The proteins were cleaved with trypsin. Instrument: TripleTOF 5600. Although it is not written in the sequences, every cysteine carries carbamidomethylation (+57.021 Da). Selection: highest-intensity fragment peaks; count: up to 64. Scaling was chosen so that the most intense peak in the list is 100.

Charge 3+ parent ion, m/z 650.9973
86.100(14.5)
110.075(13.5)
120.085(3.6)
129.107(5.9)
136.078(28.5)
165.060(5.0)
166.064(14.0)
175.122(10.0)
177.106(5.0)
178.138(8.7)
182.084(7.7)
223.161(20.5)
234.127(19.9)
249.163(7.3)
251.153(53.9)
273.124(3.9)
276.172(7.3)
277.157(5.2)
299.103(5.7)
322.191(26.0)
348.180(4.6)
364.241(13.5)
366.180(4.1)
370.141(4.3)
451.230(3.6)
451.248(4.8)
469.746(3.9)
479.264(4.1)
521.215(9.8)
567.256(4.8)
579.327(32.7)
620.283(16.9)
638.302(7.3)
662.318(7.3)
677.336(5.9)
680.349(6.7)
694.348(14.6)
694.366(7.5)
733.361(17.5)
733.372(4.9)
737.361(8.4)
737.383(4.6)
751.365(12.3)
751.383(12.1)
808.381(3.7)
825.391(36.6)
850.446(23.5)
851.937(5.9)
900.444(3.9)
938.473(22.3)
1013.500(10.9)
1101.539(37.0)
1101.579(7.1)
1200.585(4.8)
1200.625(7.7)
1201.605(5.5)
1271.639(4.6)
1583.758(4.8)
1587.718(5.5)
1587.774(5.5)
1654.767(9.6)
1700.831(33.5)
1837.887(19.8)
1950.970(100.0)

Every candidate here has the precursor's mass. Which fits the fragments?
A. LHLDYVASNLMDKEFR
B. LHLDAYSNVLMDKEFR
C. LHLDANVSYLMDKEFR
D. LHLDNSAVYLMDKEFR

D (LHLDNSAVYLMDKEFR). Matched b and y ion counts: 15 for A, 15 for B, 17 for C and 21 for D.

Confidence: very high, 99%
Peak annotations: 136.078 -> imm. Y | 175.122 -> y1 | 249.163 -> int. YL-CO | 251.153 -> b2 | 277.157 -> int. YL | 322.191 -> y2 | 364.241 -> b3 | 366.180 -> int. HLD | 451.230 -> y3 | 469.746 -> y7++ | 479.264 -> b4 | 579.327 -> y4 | 662.318 -> b6-H2O | 677.336 -> y5-NH3 | 680.349 -> b6 | 694.348 -> y5 | 733.361 -> b7-H2O | 751.365 -> b7 | 808.381 -> y6-NH3 | 825.391 -> y6 | 850.446 -> b8 | 938.473 -> y7 | 1013.500 -> b9 | 1101.539 -> y8 | 1200.625 -> y9 | 1271.639 -> y10 | 1587.774 -> y13 | 1700.831 -> y14 | 1837.887 -> y15 | 1950.970 -> parent